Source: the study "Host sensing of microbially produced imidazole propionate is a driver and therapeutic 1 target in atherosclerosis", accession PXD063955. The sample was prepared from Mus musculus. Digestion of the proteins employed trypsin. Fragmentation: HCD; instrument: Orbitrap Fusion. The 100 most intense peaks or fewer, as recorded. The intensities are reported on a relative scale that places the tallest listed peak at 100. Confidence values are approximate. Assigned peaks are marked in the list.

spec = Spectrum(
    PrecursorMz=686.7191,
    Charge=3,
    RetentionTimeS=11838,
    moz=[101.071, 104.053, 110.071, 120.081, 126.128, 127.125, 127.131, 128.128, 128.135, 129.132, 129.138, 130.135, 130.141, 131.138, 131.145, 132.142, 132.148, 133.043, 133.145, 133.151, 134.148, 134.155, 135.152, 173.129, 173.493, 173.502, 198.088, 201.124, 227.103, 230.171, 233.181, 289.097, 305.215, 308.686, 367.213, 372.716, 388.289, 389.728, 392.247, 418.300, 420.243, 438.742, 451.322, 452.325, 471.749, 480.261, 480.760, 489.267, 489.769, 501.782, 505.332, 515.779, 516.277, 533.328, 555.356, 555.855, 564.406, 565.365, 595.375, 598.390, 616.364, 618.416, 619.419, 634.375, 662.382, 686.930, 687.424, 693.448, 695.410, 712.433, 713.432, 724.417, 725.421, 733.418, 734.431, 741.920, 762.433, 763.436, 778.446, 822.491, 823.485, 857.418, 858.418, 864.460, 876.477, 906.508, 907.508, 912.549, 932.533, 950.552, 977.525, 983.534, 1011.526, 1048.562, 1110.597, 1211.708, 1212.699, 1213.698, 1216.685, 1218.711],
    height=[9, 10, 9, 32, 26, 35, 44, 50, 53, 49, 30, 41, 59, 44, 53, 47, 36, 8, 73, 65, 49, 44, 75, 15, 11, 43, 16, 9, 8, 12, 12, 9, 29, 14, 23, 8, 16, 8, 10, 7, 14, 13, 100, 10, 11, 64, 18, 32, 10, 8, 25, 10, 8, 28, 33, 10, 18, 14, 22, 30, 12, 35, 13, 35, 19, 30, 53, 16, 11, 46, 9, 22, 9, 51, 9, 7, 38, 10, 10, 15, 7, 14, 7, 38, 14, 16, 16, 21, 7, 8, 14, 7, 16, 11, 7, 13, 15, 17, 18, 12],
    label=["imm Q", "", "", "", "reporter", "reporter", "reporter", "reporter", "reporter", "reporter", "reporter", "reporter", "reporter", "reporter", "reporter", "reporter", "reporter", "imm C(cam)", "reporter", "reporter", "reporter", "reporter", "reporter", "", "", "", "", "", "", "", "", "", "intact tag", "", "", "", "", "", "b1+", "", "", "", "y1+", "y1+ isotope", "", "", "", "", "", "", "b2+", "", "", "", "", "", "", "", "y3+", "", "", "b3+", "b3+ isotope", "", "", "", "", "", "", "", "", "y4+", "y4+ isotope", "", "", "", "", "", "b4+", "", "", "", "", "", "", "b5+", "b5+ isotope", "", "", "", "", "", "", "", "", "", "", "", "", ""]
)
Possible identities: {"[TMTpro]-SIIC[Carbamidomethyl]QIDTVEGSK[TMTpro]": "secure, 99%"}
Modifications: a TMTpro tag on the N-terminus, carbamidomethylation on C4 and a TMTpro tag on K13
Theoretical neutral mass: 2057.1324 Da
Mass error: +1.5 ppm
Explained intensity: 50%
Bond coverage: 8 of 12
From protein: Intermembrane lipid transfer protein VPS13A (Vps13a, Q5H8C4)
Position in protein: 1969-1981
Taxon: Mus musculus
Observed mass: 2057.135 Da
Residues whose order the peaks leave open: I6-V9, G11-S12
Likely also present: [TMTpro]-DLTQNTAVSINFK[TMTpro] [z=3] - 533.328 b2+ | 598.390 y2+ | 634.375 b3+ | 712.433 y3+ | 762.433 b4+ | 876.477 b5+ | 912.549 y5+ | 977.525 b6+ | 1048.562 b7+